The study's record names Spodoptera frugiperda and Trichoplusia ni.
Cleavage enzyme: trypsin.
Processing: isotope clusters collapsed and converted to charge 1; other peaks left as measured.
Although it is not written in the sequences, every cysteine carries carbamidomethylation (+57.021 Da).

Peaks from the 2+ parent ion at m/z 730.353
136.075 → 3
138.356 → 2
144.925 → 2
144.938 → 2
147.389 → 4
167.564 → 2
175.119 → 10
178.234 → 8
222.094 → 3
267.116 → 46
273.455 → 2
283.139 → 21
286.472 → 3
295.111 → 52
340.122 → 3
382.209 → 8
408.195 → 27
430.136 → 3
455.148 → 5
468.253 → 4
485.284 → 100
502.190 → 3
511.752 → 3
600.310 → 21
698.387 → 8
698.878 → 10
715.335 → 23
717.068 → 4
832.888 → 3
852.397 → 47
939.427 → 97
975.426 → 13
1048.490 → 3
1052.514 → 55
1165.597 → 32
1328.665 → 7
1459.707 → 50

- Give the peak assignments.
  175.119 -> y1 +R; 485.284 -> y4 +PNV; 600.310 -> y5 +D; 715.335 -> y6 +D; 852.397 -> y7 +H; 939.427 -> y8 +S; 1052.514 -> y9 +L; 1165.597 -> y10 +L; 1328.665 -> y11 +Y; 295.111 -> b2 +MY; 408.195 -> b3 +L; 975.426 -> b8; 468.253 -> y4-NH3; 267.116 -> a2; 1459.707 -> precursor; 340.122 -> int. SHD; 136.075 -> imm. Y

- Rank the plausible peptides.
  {"MYLLSHDDPNVR": "99%"}

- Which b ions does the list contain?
  b2, b3 and b8.

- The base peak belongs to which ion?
  The ion y4 accounts for m/z 485.284: the last 4 residues (PNVR), charge 1+.